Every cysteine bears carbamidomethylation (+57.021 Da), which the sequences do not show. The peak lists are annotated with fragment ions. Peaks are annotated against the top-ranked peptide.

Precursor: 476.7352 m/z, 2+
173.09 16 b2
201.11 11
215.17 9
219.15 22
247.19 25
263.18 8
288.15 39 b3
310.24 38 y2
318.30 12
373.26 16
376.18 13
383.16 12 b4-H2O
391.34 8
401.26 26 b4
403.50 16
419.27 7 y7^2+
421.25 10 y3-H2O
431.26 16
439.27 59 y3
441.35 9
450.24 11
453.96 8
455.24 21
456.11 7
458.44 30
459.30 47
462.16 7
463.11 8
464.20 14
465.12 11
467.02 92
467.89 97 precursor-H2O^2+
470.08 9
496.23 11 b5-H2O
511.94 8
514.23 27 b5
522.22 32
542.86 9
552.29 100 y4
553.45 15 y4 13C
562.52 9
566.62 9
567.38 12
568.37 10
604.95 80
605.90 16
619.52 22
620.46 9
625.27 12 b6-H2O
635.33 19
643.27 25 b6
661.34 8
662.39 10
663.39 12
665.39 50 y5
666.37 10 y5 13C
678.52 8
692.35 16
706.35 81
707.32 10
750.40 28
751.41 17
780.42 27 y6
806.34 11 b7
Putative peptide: DGDLLEYK
Estimated confidence: secure
Mods: none
Matched intensity: 41%
Backbone bonds with an ion: 7 of 7
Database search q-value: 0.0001
Observed mass: 951.456 Da

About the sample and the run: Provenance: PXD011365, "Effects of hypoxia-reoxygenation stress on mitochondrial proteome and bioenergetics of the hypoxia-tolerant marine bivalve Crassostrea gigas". Material from Magallana gigas was analysed. Proteolysis: trypsin. For these spectra the fragmentation method was CID. Low-resolution MS/MS; allow 0.5 m/z on fragment masses.